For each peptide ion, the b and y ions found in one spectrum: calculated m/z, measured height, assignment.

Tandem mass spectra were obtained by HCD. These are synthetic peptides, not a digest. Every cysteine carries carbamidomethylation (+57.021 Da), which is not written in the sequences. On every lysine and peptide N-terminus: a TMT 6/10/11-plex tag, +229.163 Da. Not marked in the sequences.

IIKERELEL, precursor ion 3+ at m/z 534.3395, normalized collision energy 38
1) [132.10,68] y1
2) [261.14,14] y2
3) [343.25,71] b1
4) [407.30,82] b3++
5) [456.34,18] b2
6) [471.82,100] b4++
7) [549.87,11] b5++
8) [573.34,36] y7++
9) [614.39,11] b6++
10) [629.88,75] y8++
11) [659.37,32] y5
12) [670.94,7] b7++
13) [735.46,11] b8++
14) [788.41,7] y6
15) [1145.67,4] y7

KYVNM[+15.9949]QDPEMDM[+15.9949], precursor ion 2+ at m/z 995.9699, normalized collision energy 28
1) [166.05,8] y1
2) [281.08,9] y2
3) [412.12,6] y3
4) [587.43,10] b1
5) [619.85,5] b6++
6) [638.22,57] y5
7) [677.37,100] b7++
8) [750.49,3] b2
9) [753.24,6] y6
10) [790.41,36] b9++
11) [849.56,13] b3
12) [855.93,22] b10++
13) [913.45,54] b11++
14) [1110.64,3] b5
15) [1238.70,5] b6
16) [1353.72,29] b7

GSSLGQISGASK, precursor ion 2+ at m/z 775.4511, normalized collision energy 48
1) [287.19,57] b1
2) [374.22,71] b2
3) [376.28,41] y1
4) [461.26,100] b3
5) [463.31,33] y2
6) [534.34,10] y3
7) [574.34,39] b4
8) [591.37,18] y4
9) [631.36,49] b5
10) [632.36,8] y11++
11) [678.40,25] y5
12) [759.42,56] b6
13) [791.48,7] y6
14) [872.50,8] b7
15) [919.54,1] y7
16) [959.54,6] b8
17) [976.56,4] y8
18) [1016.56,5] b9
19) [1087.59,2] b10

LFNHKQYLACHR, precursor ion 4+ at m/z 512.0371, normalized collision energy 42
1) [175.12,43] y1
2) [272.13,2] y4++
3) [312.18,11] y2
4) [343.25,30] b1
5) [366.90,34] b5+++
6) [371.22,20] b4++
7) [409.59,23] b6+++
8) [463.94,3] b7+++
9) [472.21,14] y3
10) [490.32,32] b2
11) [543.25,36] y4
12) [549.84,22] b5++
13) [604.37,100] b3
14) [613.87,9] b6++
15) [652.86,12] y8++
16) [656.33,23] y5
17) [695.41,2] b7++
18) [721.39,3] y9++
19) [741.42,5] b4
20) [751.95,2] b8++
21) [819.39,19] y6
22) [947.45,14] y7

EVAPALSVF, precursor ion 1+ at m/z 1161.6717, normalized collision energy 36
1) [265.15,1] y2
2) [359.21,90] b1
3) [458.28,100] b2
4) [529.32,99] b3
5) [626.37,17] b4
6) [633.36,2] y6
7) [697.41,43] b5
8) [810.49,18] b6
9) [897.52,13] b7

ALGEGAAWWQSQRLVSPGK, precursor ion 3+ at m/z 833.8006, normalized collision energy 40
1) [265.68,3] y3++
2) [301.21,97] b1
3) [309.19,1] y4++
4) [376.28,47] y1
5) [414.29,37] b2
6) [433.30,13] y2
7) [471.31,22] b3
8) [530.35,100] y3
9) [557.35,4] y8++
10) [600.36,32] b4
11) [600.87,4] y9++
12) [617.38,75] y4
13) [657.38,32] b5
14) [664.90,5] y10++
15) [716.45,25] y5
16) [728.41,57] b6
17) [757.94,8] y11++
18) [799.45,87] b7
19) [829.53,17] y6
20) [835.93,10] b13++
21) [850.98,9] y12++
22) [886.49,7] y13++
23) [892.48,6] b14++
24) [922.01,2] y14++
25) [942.01,5] b15++
26) [950.52,16] y15++
27) [985.53,48] b8
28) [1015.04,3] y16++
29) [1043.56,21] y17++
30) [1062.56,3] b18++
31) [1100.10,12] y18++
32) [1113.69,3] y8
33) [1200.73,9] y9
34) [1299.67,9] b10
35) [1328.78,8] y10
36) [1514.86,10] y11
37) [1700.94,4] y12
38) [1771.98,3] y13

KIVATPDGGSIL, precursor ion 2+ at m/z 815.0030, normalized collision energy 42
1) [132.10,6] y1
2) [245.19,16] y2
3) [534.86,3] b6++
4) [587.43,100] b1
5) [592.38,90] b7++
6) [620.89,41] b8++
7) [649.40,53] b9++
8) [658.34,7] y7
9) [692.91,17] b10++
10) [700.51,53] b2
11) [799.58,53] b3
12) [870.62,56] b4
13) [971.67,39] b5
14) [1183.75,9] b7
15) [1240.77,3] b8
16) [1297.79,4] b9
17) [1384.82,3] b10

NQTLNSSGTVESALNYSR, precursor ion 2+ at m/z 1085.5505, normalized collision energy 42
1) [175.12,100] y1
2) [262.15,13] y2
3) [344.21,92] b1
4) [425.21,15] y3
5) [472.27,81] b2
6) [539.26,14] y4
7) [573.32,61] b3
8) [652.34,11] y5
9) [686.40,30] b4
10) [723.38,8] y6
11) [800.45,30] b5
12) [810.41,36] y7
13) [887.48,10] b6
14) [939.45,9] y8
15) [974.51,7] b7
16) [1031.53,9] b8
17) [1038.52,4] y9
18) [1132.58,9] b9
19) [1196.59,7] y11
20) [1283.62,6] y12
21) [1370.65,5] y13
22) [1484.70,5] y14
23) [1597.78,4] y15

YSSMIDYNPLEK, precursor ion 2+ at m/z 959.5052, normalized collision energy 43
1) [376.28,100] y1
2) [393.23,78] b1
3) [480.27,56] b2
4) [505.32,44] y2
5) [567.30,95] b3
6) [618.40,9] y3
7) [698.34,64] b4
8) [715.46,74] y4
9) [811.42,20] b5
10) [829.50,9] y5
11) [926.45,86] b6
12) [992.56,8] y6
13) [1089.51,11] b7
14) [1107.59,4] y7
15) [1203.56,14] b8
16) [1300.61,1] b9